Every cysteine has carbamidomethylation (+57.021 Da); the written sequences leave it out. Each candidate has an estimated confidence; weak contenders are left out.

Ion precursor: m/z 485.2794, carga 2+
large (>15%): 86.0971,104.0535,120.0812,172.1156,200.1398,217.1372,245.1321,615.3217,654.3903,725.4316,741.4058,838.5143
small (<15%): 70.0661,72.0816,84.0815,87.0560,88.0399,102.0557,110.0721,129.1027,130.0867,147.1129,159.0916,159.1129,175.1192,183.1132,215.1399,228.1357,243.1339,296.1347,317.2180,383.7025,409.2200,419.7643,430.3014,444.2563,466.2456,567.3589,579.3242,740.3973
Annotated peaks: 84.0815 = imm(K-NH3), 86.0971 = imm(L/I), 104.0535 = imm(M), 110.0721 = imm(H), 129.1027 = y1-H2O, 130.0867 = y1-NH3, 147.1129 = y1, 217.1372 = a2, 245.1321 = b2, 296.1347 = internal ASH, 317.2180 = y3, 409.2200 = internal LASH, 419.7643 = y8++, 430.3014 = y4, 567.3589 = y5, 654.3903 = y6, 725.4316 = y7, 838.5143 = y8
Candidate sequences: {"MLASHLGIK": 0.99}
Mods: none | Formula: C43H76N12O11S | Theoretical neutral mass: 968.5477 Da | Explained intensity: 59% | Cleavages seen: 7 of 8 | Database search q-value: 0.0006 | Source protein: Leukotriene A-4 hydrolase homolog (SMACR_09169, A0A8S9A0X3) | Protein positions: 551-559 | Measured neutral mass: 968.544 Da | Order not fixed by the main ion series: G7-I8

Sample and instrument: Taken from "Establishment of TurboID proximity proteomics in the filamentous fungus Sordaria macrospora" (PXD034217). The sample was obtained from Sordaria macrospora. Recorded for this sample: material: mycelium; medium: Sordaria Westergaard's medium with 50 nM biotin and 40 mg/L arginine; time: 4 days growth; treatment: biotin boost 10 µM, 30 min; extract: biotin affinity purification (Strep-Tactin). Enzyme used for proteolysis: trypsin. Acquisition was done on Q Exactive HF. The software merged each recognised isotope cluster into one peak at charge 1.